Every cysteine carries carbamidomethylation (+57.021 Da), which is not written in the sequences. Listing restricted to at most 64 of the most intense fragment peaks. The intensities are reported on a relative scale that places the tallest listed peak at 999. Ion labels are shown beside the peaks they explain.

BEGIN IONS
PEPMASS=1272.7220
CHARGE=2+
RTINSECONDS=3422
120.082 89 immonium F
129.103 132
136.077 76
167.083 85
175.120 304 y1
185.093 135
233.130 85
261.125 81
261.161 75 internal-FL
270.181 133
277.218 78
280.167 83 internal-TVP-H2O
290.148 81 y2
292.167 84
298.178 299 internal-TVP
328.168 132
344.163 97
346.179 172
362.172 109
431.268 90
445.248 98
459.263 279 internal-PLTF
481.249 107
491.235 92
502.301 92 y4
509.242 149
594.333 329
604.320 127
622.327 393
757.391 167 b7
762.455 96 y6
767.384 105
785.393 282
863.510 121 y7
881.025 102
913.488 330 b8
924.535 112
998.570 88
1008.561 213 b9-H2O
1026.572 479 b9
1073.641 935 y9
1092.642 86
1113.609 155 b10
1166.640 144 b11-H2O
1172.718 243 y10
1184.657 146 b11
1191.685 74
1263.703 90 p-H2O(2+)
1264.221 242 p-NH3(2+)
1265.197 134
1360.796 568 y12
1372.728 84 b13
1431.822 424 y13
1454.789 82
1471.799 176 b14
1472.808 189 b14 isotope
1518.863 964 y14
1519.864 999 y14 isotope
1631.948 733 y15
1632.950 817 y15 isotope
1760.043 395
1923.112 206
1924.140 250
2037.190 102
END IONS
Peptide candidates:
  (ac)-VSLRDGSRLSASTVPLTFLLVDR	almost certain
Theoretical neutral mass: 2543.4071 Da
Precursor mass error: +8.8 ppm
From protein: Ret finger protein-like 3 (RFPL3, O75679)
Position in protein: 218-240
Organism: Homo sapiens

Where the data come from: The material is from Homo sapiens. Fragmented using HCD.